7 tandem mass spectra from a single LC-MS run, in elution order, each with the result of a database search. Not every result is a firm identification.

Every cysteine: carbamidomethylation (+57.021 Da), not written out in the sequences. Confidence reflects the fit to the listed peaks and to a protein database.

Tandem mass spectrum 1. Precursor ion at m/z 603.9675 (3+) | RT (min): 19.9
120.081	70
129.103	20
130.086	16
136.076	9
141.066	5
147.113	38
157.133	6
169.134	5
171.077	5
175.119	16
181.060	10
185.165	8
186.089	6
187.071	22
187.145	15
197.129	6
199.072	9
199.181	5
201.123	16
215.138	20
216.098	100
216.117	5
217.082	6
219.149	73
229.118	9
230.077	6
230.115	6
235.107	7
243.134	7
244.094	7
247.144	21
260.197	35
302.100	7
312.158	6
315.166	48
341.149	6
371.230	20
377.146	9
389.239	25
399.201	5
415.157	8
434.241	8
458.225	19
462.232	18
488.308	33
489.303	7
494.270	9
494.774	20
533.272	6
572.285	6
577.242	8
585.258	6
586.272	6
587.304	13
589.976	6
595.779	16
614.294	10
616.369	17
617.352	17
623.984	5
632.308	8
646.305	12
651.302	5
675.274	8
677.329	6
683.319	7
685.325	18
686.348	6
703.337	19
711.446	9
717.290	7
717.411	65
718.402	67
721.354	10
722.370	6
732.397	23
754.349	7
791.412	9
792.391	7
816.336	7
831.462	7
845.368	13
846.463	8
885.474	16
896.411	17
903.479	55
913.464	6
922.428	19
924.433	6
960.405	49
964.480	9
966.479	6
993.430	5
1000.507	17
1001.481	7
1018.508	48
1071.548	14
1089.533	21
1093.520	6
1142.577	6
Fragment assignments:
  147.113 y(1) +K
  260.197 y(2) +I
  389.239 y(3) +E
  488.308 y(4) +V
  616.369 y(5) +Q
  717.411 y(6) +T
  846.463 y(7) +Q[+0.9840]
  903.479 y(8) +G
  1018.508 y(9) +D
  1089.533 y(10) +A
  216.098 b(2) +SQ
  315.166 b(3) +V
  462.232 b(4) +F
  721.354 b(7) +STA
  792.391 b(8) +A
  129.103 y(1)-H2O
  130.086 y(1)-NH3
  371.230 y(3)-H2O
  885.474 y(8)-H2O
  1000.507 y(9)-H2O
  1001.481 y(9)-NH3
  1071.548 y(10)-H2O
  1142.577 y(11)-H2O
  572.285 y(11)-NH3²⁺
  199.072 b(2)-NH3
  632.308 b(6)-H2O
  703.337 b(7)-H2O
  434.241 a(4)
  187.071 internal AD
  201.123 internal VE-CO
  215.138 internal EI-CO
  219.149 internal VF-CO
  229.118 internal VE
  230.115 internal TQ
  235.107 internal FS
  243.134 internal EI
  244.094 internal ADG
  247.144 internal VF
  302.100 internal DGQ[+0.9840]
  458.225 internal Q[+0.9840]TQV
  120.081 F immonium
Matches:
1) SQVFSTAADGQ[+0.9840]TQVEIK - 0.55
2) SQVFSTAADGQTQ[+0.9840]VEIK - 0.45

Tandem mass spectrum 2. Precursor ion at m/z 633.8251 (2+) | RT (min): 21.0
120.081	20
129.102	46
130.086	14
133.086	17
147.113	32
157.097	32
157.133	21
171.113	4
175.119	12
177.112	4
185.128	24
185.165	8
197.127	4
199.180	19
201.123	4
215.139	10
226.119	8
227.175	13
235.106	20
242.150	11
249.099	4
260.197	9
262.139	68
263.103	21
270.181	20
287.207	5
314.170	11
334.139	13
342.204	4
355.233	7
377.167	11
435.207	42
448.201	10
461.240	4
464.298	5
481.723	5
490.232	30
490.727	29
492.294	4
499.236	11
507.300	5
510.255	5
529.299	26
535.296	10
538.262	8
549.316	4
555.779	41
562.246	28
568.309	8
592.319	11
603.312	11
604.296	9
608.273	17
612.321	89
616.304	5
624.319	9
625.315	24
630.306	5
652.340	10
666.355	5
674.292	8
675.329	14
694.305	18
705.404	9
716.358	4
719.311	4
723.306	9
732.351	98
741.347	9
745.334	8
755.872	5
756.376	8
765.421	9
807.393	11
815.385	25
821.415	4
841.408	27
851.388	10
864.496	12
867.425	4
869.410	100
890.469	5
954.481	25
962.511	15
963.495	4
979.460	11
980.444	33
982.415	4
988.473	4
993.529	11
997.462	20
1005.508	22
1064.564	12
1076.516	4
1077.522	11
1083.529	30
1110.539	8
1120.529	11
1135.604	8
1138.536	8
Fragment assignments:
  147.113 y(1) +K
  262.139 y(2) +D
  377.167 y(3) +D
  448.201 y(4) +A
  562.246 y(5) +N
  675.329 y(6) +I
  732.351 y(7) +G
  869.410 y(8) +H
  435.207 y(8)²⁺
  997.462 y(9) +Q
  499.236 y(9)²⁺
  1110.539 y(10) +L
  555.779 y(10)²⁺
  157.097 b(1) +[+43.0058]-L
  270.181 b(2) +L
  535.296 b(4) +QH
  592.319 b(5) +G
  705.404 b(6) +I
  1005.508 b(9) +NAD
  1120.529 b(10) +D
  130.086 y(1)-NH3
  979.460 y(9)-H2O
  980.444 y(9)-NH3
  490.232 y(9)-H2O²⁺
  490.727 y(9)-NH3²⁺
  988.473 b(9)-NH3
  129.102 a(1)
  507.300 a(4)
  625.315 p-NH3²⁺
  171.113 internal GI
  242.150 internal LQ
Matches:
1) [+43.0058]-LLQHGINADDK - 0.99
Theoretical neutral mass: 1265.6364 Da | Precursor mass error: -0.6 ppm | Order not fixed by the main ion series: none

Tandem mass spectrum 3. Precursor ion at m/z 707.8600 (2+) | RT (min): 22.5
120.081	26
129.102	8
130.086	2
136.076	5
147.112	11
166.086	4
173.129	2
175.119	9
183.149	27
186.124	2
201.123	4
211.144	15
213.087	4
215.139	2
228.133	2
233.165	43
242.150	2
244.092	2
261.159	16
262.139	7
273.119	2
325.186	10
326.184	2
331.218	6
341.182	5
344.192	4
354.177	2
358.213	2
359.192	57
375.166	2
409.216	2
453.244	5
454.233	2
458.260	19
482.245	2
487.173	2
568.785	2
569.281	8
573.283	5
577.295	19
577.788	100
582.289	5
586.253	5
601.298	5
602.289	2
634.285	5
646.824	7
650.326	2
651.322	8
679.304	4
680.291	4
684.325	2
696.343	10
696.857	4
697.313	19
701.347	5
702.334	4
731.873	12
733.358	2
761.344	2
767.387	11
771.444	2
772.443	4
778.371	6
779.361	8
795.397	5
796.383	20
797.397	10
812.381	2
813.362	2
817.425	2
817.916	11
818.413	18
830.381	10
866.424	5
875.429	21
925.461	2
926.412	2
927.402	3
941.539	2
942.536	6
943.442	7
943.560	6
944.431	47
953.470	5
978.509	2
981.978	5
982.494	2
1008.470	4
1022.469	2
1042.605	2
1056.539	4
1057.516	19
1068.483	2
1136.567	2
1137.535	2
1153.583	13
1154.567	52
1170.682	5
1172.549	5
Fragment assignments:
  147.112 y(1) +K
  262.139 y(2) +D
  359.192 y(3) +P
  458.260 y(4) +V
  573.283 y(5) +D
  702.334 y(6) +Q[+0.9840]
  830.381 y(7) +Q
  944.431 y(8) +N
  1057.516 y(9) +L
  1154.567 y(10) +P
  577.788 y(10)²⁺
  651.322 y(11)²⁺ +F
  261.159 b(2) +LF
  358.213 b(3) +P
  1056.539 b(9)
  1153.583 b(10) +P
  129.102 y(1)-H2O
  130.086 y(1)-NH3
  341.182 y(3)-H2O
  684.325 y(6)-H2O
  812.381 y(7)-H2O
  813.362 y(7)-NH3
  926.412 y(8)-H2O
  927.402 y(8)-NH3
  1137.535 y(10)-NH3
  568.785 y(10)-H2O²⁺
  1136.567 b(10)-NH3
  233.165 a(2)
  183.149 internal PL-CO
  211.144 internal PL
  213.087 internal PD
  228.133 internal LN
  325.186 internal PLN
  453.244 internal PLNQ
  582.289 internal PLNQQ[+0.9840]
  697.313 internal PLNQQ[+0.9840]D
  120.081 F immonium
Matches:
1) LFPLNQQ[+0.9840]DVPDK - 0.45
2) LFPLNQ[+0.9840]QDVPDK - 0.45

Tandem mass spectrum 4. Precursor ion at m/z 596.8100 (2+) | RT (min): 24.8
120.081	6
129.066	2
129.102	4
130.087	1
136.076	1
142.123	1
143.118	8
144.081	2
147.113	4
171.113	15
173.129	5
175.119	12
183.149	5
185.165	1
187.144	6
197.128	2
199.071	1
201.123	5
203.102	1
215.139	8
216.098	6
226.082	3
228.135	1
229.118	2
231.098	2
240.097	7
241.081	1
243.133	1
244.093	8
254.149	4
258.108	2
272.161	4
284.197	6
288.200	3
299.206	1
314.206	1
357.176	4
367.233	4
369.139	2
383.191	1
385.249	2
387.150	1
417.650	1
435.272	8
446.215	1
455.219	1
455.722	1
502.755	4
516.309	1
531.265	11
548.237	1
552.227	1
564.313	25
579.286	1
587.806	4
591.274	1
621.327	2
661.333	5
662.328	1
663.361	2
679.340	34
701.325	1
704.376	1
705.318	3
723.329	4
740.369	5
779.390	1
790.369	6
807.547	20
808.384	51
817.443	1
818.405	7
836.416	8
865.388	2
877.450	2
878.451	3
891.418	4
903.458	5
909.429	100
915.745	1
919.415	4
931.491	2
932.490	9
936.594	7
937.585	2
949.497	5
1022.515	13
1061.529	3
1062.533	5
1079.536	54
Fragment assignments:
  175.119 y(1) +R
  288.200 y(2) +I
  435.272 y(3) +F
  564.313 y(4) +Q[+0.9840]
  679.340 y(5) +D
  808.384 y(6) +E
  909.429 y(7) +T
  455.219 y(7)²⁺
  1022.515 y(8) +L
  1079.536 y(9) +G
  171.113 b(2) +LG
  284.197 b(3) +L
  385.249 b(4) +T
  661.333 y(5)-H2O
  790.369 y(6)-H2O
  891.418 y(7)-H2O
  446.215 y(7)-H2O²⁺
  502.755 y(8)-H2O²⁺
  1061.529 y(9)-H2O
  531.265 y(9)-H2O²⁺
  367.233 b(4)-H2O
  143.118 a(2)
  587.806 p-H2O²⁺
  187.144 internal LT-CO
  197.128 internal LT-H2O
  203.102 internal TE-CO
  215.139 internal LT
  231.098 internal TE
  254.149 internal GLT-H2O
  272.161 internal GLT
  120.081 F immonium
  455.722 y(7)²⁺ 13C
Matches:
1) LGLTEDQ[+0.9840]FIR - 0.90
Theoretical neutral mass: 1191.6136 Da | Precursor mass error: -6.8 ppm | Order not fixed by the main ion series: none

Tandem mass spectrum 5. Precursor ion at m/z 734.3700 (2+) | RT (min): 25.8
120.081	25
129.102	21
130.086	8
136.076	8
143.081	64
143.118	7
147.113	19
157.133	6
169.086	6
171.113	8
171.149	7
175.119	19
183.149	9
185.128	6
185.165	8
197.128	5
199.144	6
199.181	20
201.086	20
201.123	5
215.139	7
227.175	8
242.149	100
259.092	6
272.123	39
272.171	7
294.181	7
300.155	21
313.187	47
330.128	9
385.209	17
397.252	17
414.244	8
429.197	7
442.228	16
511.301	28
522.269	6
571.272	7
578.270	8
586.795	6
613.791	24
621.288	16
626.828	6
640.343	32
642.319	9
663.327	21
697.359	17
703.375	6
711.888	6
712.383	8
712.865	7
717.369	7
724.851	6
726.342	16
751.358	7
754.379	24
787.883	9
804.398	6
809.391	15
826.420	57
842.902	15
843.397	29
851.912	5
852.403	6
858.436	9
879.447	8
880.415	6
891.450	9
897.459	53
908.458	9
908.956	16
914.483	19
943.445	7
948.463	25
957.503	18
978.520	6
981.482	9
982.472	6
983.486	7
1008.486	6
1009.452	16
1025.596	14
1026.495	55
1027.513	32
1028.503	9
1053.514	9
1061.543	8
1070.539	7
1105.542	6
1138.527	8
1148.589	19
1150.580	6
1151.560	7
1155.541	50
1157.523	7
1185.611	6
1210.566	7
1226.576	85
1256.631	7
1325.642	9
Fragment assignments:
  147.113 y(1) +K
  397.252 y(3) +HL
  511.301 y(4) +N
  640.343 y(5) +E
  826.420 y(6) +W
  897.459 y(7) +A
  1026.495 y(8) +E
  1155.541 y(9) +E
  578.270 y(9)²⁺
  1226.576 y(10) +A
  613.791 y(10)²⁺
  1325.642 y(11) +V
  663.327 y(11)²⁺
  143.081 b(1) +[+43.0058]-V
  242.149 b(2) +V
  313.187 b(3) +A
  442.228 b(4) +E
  571.272 b(5) +E
  642.319 b(6) +A
  129.102 y(1)-H2O
  130.086 y(1)-NH3
  809.391 y(6)-NH3
  879.447 y(7)-H2O
  880.415 y(7)-NH3
  1008.486 y(8)-H2O
  1138.527 y(9)-NH3
  143.118 internal VA-CO
  171.113 internal VA
  201.086 internal AE
  259.092 internal EE
  300.155 internal VAE
  330.128 internal AEE
  429.197 internal VAEE
Matches:
1) [+43.0058]-VVAEEAWENHLK - 0.99
Theoretical neutral mass: 1466.7154 Da | Precursor mass error: +6.8 ppm | Order not fixed by the main ion series: H10-L11

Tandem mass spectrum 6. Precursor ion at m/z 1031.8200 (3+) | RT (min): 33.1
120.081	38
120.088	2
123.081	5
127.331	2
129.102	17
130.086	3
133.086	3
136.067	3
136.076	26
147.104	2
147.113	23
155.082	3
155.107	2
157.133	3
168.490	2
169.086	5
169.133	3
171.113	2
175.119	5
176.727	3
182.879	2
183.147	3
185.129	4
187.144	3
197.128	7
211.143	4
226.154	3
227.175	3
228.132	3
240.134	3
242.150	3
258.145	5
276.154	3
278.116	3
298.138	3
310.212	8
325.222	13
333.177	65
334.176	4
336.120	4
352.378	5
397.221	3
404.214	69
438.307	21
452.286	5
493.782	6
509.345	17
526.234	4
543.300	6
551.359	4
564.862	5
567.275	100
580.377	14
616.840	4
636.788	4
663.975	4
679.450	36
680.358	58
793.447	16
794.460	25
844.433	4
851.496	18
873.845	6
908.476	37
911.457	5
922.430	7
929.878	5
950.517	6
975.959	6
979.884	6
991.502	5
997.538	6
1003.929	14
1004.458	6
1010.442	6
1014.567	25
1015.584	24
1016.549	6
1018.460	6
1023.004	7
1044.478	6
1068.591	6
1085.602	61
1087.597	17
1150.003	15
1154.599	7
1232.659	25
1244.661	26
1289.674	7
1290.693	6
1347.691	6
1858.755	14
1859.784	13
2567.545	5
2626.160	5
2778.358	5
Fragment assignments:
  147.113 y(1) +K
  276.154 y(2) +E
  333.177 y(3) +G
  404.214 y(4) +A
  567.275 y(5) +Y
  680.358 y(6) +I
  793.447 y(7) +I
  397.221 y(7)²⁺
  908.476 y(8) +D
  197.128 b(2) +PV
  310.212 b(3) +I
  452.286 b(5) +AA
  551.359 b(6) +V
  129.102 y(1)-H2O
  130.086 y(1)-NH3
  258.145 y(2)-H2O
  526.234 y(9)-NH3²⁺
  1859.784 y(16)-NH3
  169.133 a(2)
  157.133 internal IA-CO
  171.113 internal AV
  185.129 internal IA
  227.175 internal II
  242.150 internal AAV
  120.081 F immonium
  136.076 Y immonium
Matches:
1) PVIAAVNGYAFGGGCELAM[+15.9949]MCDIIYAGEK - 0.60
2) PVIAAVNGYAFGGGCELAMM[+15.9949]CDIIYAGEK - 0.30

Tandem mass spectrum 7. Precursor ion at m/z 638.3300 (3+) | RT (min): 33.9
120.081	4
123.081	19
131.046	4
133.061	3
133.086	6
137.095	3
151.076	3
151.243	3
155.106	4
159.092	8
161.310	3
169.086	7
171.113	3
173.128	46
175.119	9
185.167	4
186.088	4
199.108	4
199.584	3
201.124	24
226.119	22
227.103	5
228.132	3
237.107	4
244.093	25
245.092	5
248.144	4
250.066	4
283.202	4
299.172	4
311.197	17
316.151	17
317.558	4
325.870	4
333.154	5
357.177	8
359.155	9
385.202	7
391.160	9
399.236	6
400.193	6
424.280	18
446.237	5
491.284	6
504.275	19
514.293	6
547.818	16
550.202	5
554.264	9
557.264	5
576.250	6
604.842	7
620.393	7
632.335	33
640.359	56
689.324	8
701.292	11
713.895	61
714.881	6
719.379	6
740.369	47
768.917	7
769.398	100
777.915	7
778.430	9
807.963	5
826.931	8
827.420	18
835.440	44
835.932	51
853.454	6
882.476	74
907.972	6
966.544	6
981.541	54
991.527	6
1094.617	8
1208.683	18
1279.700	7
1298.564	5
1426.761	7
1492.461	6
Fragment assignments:
  175.119 y(1) +R
  504.275 y(4) +TVE
  632.335 y(5) +Q
  769.398 y(6) +H
  385.202 y(6)²⁺
  882.476 y(7) +L
  981.541 y(8) +V
  491.284 y(8)²⁺
  1094.617 y(9) +L
  547.818 y(9)²⁺
  1208.683 y(10) +N
  604.842 y(10)²⁺
  1279.700 y(11) +A
  640.359 y(11)²⁺
  1426.761 y(12) +F
  713.895 y(12)²⁺
  777.915 y(13)²⁺ +Q
  835.440 y(14)²⁺ +D
  131.046 b(1) +[+43.0058]-S
  359.155 b(3) +ID
  768.917 y(13)-H2O²⁺
  826.931 y(14)-NH3²⁺
  226.119 b(2)-H2O
  173.128 internal TV-CO
  186.088 internal AN
  201.124 internal TV
  228.132 internal NL
  244.093 internal DQ
  299.172 internal ANL
  333.154 internal FAN
  357.177 internal IDQ
  391.160 internal DQF
  446.237 internal FANL
  120.081 F immonium
Matches:
1) [+43.0058]-SIDQFANLVLHQTVER - 0.90
Theoretical neutral mass: 1911.9803 Da | Precursor mass error: -6.3 ppm | Order not fixed by the main ion series: T13-E15

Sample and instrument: The sample was obtained from Homo sapiens. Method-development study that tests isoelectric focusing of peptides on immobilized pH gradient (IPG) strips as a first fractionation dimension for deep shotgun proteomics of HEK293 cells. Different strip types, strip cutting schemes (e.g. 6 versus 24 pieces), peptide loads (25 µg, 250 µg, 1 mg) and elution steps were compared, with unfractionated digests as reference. Sample conditions: run type: fraction series; strain: HEK293; material: cells; fraction: 07. Peptides were produced with trypsin as the protease. The data were collected using HCD fragmentation.